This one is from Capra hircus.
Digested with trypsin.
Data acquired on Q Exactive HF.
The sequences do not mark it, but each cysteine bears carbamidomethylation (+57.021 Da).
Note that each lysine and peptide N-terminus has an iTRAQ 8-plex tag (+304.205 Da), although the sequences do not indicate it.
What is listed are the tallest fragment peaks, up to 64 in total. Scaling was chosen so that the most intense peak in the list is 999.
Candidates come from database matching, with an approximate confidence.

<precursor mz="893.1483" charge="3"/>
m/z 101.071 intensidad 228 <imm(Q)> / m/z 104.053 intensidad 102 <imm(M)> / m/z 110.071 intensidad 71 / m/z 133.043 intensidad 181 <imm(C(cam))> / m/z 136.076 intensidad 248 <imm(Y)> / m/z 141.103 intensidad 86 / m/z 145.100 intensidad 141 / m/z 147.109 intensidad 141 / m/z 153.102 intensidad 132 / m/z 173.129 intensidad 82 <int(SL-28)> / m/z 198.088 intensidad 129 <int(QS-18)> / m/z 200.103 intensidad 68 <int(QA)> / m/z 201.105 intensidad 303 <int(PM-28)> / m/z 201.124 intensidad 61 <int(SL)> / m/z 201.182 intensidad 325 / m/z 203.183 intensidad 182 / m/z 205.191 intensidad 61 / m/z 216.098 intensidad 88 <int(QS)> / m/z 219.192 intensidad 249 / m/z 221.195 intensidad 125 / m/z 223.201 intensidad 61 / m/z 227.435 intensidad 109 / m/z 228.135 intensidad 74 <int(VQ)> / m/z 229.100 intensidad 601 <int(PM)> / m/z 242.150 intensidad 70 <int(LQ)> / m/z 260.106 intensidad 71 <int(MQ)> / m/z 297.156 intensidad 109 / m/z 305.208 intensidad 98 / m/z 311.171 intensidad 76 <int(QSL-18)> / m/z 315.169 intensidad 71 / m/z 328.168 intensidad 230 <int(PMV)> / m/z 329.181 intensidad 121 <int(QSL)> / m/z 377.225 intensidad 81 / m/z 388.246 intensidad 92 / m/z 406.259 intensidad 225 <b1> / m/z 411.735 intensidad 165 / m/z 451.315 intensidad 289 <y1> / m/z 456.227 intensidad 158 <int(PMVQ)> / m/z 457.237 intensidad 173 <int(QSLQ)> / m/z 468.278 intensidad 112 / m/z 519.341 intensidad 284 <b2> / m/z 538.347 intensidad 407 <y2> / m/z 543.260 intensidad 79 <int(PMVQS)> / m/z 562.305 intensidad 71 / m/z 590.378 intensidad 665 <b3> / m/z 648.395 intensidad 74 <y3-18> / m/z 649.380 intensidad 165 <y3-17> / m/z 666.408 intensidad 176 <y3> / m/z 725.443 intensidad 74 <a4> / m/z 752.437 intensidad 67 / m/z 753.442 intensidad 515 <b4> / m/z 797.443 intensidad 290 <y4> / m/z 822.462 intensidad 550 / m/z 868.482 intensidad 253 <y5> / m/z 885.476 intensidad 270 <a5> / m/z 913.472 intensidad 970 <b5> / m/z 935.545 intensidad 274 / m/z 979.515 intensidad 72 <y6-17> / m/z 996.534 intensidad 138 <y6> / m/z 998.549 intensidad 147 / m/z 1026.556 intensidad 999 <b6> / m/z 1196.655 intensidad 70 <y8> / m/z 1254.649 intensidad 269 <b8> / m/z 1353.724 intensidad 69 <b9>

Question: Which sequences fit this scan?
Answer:
- TLAYCIPMVQSLQAMQSK (0.99)

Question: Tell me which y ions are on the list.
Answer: y1, y2, y3, y4, y5, y6 and y8.

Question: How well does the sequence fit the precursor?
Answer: Theoretical m/z 893.1494; mass error -1.2 ppm.